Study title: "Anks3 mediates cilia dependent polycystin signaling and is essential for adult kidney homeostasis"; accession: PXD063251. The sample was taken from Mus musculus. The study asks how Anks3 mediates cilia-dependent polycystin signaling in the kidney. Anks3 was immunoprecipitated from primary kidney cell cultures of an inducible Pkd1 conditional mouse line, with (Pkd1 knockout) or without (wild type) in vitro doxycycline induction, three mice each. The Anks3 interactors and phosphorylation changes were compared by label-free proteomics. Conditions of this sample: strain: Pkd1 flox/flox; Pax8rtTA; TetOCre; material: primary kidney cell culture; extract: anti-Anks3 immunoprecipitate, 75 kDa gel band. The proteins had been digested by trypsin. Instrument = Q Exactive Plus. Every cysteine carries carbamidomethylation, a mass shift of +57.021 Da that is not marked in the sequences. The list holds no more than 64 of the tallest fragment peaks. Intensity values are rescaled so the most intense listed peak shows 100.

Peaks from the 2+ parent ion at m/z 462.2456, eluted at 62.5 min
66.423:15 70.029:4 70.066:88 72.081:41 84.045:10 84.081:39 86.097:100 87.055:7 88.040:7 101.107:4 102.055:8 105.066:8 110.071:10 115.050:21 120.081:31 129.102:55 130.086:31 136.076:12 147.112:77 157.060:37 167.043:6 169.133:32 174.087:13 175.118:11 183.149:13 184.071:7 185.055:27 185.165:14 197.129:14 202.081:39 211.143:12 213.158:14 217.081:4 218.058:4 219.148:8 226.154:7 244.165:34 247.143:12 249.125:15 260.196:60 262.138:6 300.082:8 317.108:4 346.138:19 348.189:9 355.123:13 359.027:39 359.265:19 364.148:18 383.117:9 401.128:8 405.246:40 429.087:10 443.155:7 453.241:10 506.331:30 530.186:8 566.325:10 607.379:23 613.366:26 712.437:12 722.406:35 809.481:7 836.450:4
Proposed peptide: SNDTFVLK [99%]
PTMs: none
Chemical formula: C41H66N10O14
Precursor error: +0.7 ppm
Bond coverage: 7 of 7
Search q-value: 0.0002
Protein: Scinderin (Scin, Q60604)
Taxon: Mus musculus
Specificity: one end was not made by the enzyme
Residues whose order the peaks leave open: none
Assigned peaks: 72.081 [imm(V)], 84.081 [imm(K-NH3)], 86.097 [imm(L/I)], 87.055 [imm(N)], 88.040 [imm(D)], 101.107 [imm(K)], 120.081 [imm(F)], 129.102 [y1-H2O], 130.086 [y1-NH3], 147.112 [y1], 174.087 [a2], 184.071 [b2-H2O], 185.055 [b2-NH3], 185.165 [int(VL-CO)], 202.081 [b2], 213.158 [int(VL)], 217.081 [int(DT)], 219.148 [int(FV-CO)], 247.143 [int(FV)], 260.196 [y2], 300.082 [b3-NH3], 317.108 [b3], 346.138 [int(DTF-H2O)], 348.189 [int(TFV)], 359.265 [y3], 364.148 [int(DTF)], 401.128 [b4-NH3], 453.241 [precursor-H2O++], 506.331 [y4], 607.379 [y5], 722.406 [y6], 836.450 [y7]